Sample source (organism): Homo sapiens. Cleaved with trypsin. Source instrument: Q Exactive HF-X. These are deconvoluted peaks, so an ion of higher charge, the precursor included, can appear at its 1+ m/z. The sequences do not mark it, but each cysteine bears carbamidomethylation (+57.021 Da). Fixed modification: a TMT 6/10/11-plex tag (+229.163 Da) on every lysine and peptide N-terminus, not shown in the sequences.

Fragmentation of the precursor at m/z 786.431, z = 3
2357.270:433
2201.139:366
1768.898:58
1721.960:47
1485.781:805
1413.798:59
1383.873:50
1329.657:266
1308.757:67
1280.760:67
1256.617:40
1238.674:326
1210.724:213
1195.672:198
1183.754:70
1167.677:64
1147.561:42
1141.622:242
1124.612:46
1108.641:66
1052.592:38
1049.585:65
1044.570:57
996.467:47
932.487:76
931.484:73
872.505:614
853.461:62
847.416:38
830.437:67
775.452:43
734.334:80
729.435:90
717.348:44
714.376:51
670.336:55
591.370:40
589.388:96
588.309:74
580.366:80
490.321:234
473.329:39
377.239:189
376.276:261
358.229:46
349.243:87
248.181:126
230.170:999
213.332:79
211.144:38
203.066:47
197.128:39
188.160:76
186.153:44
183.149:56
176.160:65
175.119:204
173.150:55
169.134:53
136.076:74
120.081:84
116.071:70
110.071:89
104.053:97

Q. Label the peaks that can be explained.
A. y1 at 376.276, y3 at 589.388, y5 at 775.452, y6 at 872.505, y8 at 1147.561, b1 at 377.239, b2 at 490.321, b3 at 591.370, b6 at 1210.724, b8 at 1485.781, b11 at 1768.898, a1 at 349.243, parent at 2357.270, imm F at 120.081, intact tag at 230.170

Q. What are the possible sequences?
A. FLTFKDCDPGEVNK
Assignment confidence: almost certain
Other candidates: -

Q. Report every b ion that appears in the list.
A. b1, b2, b3, b6, b8 and b11.

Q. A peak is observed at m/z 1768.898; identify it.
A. The ion b11 gives the peak at m/z 1768.898; it corresponds to the first 11 residues (FLTFKDCDPGE), charge 1+.

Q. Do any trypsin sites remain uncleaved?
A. The sequence shows 1: after K5.

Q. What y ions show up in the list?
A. y1, y3, y5, y6 and y8.